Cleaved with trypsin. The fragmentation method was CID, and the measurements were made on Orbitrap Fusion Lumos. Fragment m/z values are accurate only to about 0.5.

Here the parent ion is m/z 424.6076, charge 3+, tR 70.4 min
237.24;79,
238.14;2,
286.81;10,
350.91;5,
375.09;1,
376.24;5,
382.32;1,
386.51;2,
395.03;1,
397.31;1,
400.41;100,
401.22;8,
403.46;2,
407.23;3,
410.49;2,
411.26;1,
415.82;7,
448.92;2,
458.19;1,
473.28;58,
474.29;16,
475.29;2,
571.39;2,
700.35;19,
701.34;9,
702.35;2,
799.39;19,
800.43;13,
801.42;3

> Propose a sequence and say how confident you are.
[TMT6plex]-DLLEVPK[TMT6plex] (confidence 99%)

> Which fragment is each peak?
237.24 y2++
286.81 y3++
376.24 y1+
400.41 b5++
448.92 b6++
458.19 b2+
473.28 y2+
474.29 y2+ isotope
700.35 b4+
799.39 b5+

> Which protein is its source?
Leiomodin-1 (LMOD1, P29536), residues 494 to 500.

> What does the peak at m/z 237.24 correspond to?
It is y2++ at m/z 237.24: the last 2 residues (PK), charge 2+.

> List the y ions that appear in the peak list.
y1, y2 and y3.

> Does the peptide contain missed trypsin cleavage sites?
Zero missed sites.